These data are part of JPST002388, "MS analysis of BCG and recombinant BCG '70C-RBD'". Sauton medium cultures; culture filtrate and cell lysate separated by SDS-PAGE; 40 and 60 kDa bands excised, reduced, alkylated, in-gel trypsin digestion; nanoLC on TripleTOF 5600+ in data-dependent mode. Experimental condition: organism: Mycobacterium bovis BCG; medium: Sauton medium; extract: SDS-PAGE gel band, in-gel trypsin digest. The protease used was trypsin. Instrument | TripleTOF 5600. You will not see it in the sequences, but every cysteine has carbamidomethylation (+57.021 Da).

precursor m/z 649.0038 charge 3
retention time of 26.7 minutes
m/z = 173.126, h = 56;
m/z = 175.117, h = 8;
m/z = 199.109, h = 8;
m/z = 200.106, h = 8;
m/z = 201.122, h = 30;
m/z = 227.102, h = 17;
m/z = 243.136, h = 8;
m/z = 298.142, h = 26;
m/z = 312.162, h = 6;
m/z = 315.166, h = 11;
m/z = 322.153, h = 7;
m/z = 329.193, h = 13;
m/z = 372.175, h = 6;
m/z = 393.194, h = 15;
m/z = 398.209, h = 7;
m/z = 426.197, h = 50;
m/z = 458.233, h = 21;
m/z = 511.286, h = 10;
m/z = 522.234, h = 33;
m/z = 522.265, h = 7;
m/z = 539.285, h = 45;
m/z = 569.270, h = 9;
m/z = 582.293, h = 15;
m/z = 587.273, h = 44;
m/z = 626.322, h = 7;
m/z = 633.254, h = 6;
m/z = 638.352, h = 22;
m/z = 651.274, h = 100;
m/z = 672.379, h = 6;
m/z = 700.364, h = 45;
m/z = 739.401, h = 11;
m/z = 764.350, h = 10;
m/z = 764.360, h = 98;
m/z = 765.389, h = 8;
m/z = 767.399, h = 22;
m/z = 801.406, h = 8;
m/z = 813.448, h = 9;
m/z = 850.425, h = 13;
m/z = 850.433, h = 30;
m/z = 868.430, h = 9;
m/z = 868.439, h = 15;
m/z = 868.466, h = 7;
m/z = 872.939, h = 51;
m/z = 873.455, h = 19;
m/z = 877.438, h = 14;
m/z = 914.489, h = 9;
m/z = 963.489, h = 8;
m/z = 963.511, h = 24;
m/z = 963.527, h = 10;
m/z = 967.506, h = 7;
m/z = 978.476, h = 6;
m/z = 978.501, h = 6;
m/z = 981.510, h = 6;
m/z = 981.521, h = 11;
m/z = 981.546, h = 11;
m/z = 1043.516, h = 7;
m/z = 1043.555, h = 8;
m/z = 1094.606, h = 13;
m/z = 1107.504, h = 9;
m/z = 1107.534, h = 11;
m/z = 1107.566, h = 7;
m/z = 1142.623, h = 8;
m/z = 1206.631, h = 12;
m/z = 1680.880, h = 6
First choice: TVPEAQIVETLIEEAM(ox)R
Conf.: high, 99%
Formula: C83H141N21O30S
Calculated mass: 1943.9874 Da
Mass error: +1.1 ppm
Intensity explained: 65%
Bond coverage: 12 of 16
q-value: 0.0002
Precursor neutral mass: 1943.990 Da
Labelled peaks: a2+ = 173.126; y1+ = 175.117; b2+ = 201.122; y2+ = 322.153; y3-CH4SO+ = 329.193; IEE internal = 372.175; y3+ = 393.194; PEAQ internal = 426.197; y4-CH4SO+ = 458.233; y4+ = 522.234; PEAQI internal = 539.285; y15+++ = 582.293; y5-CH4SO+ = 587.273; b6+ = 626.322; y5-H2O+ = 633.254; PEAQIV internal = 638.352; y5+ = 651.274; y6-CH4SO+ = 700.364; b7+ = 739.401; y6+ = 764.360; y7-CH4SO+ = 813.448; y15++ = 872.939; y7+ = 877.438; y8-CH4SO+ = 914.489; b9+ = 967.506; y8+ = 978.501; y9+ = 1107.534; y15-CH4SO+ = 1680.880